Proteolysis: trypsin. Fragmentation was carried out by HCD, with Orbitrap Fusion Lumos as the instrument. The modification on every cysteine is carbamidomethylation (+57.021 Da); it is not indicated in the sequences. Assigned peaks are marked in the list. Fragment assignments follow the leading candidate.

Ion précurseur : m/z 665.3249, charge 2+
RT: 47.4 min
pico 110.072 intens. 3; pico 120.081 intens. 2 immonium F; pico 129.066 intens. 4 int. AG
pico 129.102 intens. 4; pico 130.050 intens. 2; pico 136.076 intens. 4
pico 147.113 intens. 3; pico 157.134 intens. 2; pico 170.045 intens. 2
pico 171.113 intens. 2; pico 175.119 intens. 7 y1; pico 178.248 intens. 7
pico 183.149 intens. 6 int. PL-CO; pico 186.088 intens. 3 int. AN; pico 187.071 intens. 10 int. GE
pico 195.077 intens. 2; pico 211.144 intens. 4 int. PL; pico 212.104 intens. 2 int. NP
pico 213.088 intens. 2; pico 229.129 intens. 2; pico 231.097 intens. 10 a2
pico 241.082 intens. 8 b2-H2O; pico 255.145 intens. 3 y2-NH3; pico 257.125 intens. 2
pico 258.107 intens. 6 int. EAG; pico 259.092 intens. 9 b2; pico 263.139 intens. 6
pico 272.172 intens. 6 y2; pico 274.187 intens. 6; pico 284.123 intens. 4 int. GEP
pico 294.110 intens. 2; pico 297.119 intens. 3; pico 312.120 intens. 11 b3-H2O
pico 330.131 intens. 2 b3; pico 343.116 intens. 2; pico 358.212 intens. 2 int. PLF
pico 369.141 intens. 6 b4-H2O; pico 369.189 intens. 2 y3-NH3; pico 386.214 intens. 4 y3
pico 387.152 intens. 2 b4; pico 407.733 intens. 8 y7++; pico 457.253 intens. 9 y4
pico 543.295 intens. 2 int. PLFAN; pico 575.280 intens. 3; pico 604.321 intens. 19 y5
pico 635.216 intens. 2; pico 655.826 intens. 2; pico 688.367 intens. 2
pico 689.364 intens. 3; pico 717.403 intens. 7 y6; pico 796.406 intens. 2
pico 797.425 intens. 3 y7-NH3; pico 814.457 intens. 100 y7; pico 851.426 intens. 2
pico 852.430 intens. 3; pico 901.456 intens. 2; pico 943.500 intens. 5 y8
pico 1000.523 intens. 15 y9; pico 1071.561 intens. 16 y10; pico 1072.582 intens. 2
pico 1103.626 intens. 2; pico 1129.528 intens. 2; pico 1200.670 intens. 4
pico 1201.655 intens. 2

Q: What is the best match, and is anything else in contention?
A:
1. EEAGEPLFANPR [99%]

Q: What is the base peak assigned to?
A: What appears at m/z 814.457 is y7, namely the last 7 residues (PLFANPR), charge 1+.

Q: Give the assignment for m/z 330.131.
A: m/z: 330.131 | Ion: b3 | Description: the first 3 residues (EEA), charge 1+

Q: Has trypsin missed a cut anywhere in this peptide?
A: No missed cleavages.

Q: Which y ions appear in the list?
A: y1, y2, y3, y4, y5, y6, y7, y8, y9 and y10.